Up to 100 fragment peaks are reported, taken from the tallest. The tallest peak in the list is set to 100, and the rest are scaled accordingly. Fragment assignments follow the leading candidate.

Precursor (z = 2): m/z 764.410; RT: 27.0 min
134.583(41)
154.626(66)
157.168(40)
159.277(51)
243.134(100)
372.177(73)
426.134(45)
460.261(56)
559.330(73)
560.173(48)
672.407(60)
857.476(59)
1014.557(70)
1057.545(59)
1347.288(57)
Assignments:
* 460.261 = y4+
* 559.330 = y5+
* 672.407 = y6+
* 243.134 = b2+
* 372.177 = b3+
Peptide: LEEVEANAIVGGK[+43.0058]R, toss-up
Observed mass: 1526.805 Da

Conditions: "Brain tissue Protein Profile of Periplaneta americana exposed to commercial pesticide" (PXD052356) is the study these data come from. The sample was sourced from Periplaneta americana. Experimental condition: material: brain tissue; treatment: commercial pesticide (Laxman Rekha). Enzyme: trypsin. Which instrument and fragmentation? Q Exactive and HCD.